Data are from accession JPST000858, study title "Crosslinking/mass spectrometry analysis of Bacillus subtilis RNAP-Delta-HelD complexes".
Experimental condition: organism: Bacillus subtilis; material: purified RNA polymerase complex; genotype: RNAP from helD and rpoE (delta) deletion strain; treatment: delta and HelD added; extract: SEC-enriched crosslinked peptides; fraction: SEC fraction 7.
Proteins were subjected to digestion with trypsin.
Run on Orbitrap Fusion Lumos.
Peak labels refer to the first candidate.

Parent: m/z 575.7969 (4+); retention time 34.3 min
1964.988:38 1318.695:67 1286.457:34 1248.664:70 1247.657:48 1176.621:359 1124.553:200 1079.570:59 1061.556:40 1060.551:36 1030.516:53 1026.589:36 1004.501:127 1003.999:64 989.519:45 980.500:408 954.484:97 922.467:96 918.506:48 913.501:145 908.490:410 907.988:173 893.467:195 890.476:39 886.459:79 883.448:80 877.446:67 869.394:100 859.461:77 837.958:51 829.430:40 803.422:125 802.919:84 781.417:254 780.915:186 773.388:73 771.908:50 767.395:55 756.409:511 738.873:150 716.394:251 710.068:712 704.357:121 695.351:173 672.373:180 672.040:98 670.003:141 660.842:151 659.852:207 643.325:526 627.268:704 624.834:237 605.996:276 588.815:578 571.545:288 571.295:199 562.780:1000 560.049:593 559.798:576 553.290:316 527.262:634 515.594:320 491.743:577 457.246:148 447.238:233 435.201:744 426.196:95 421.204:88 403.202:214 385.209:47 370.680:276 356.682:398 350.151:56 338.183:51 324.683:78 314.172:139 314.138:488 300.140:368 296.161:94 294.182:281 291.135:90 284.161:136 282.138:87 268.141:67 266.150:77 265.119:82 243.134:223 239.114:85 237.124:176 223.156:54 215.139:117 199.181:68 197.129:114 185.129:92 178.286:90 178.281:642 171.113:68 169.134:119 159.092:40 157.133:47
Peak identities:
- b10 2+, 562.780
- b7 2+, 435.201
- b5, 627.268
- b9 2+, 527.262
- p-CH4SO 4+ isotope, 560.049
- y9 2+, 588.815
- b8 2+, 491.743
- p-CH4SO 4+, 559.798
- y4, 643.325
- y5, 756.409
- b5 2+, 314.138
- y7, 980.500
- y9, 1176.621
- b14 3+, 515.594
- b15 3+, 553.290
- p-NH3 4+, 571.545
- y2, 294.182
- b6 2+, 370.680
- y13 2+ isotope, 781.417
- y12 2+, 716.394
- y6 2+, 447.238
- internal IE, 243.134
- y11 2+, 659.852
- b10, 1124.553
- p-H2O 4+, 571.295
- y6, 893.467
- y13 2+, 780.915
- b13-H2O 2+, 695.351
- b12 2+, 660.842
- y3, 457.246
- internal ELA, 314.172
- internal PVS, 284.161
- b17 2+ isotope, 1004.501
- b13 2+, 704.357
- internal PV-CO, 169.134
- internal IE-CO, 215.139
- internal PV, 197.129
- b7, 869.394
- b16 2+, 922.467
- b7-H2O 2+, 426.196
- internal ELA-H2O, 296.161
- internal LA, 185.129
- internal PVS-H2O, 266.150
- y10 isotope, 1248.664
- b2-H2O, 268.141
- y11, 1318.695
- b17 2+, 1003.999
- y8, 1079.570
- internal WY, 350.151
- p 3+, 767.395
- internal SHI, 338.183
- y13-H2O 2+, 771.908
- y10, 1247.657
- internal ELAA, 385.209
- internal LA-CO, 157.133
- b9-CH4SO, 989.519
- y8-H2O, 1061.556
- b15 2+, 829.430
- immonium W, 159.092
- b10-CH4SO, 1060.551
Candidate: ERM[Oxidation]GHIELAAPVSHIWYFK
Confidence in the match: almost certain
Alternatives: none
PTMs: oxidation on M3
Theoretical neutral mass: 2299.1572 Da
Precursor error: +0.6 ppm
Backbone bonds with an ion: 13 of 18
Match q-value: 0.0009
Neutral mass: 2299.158 Da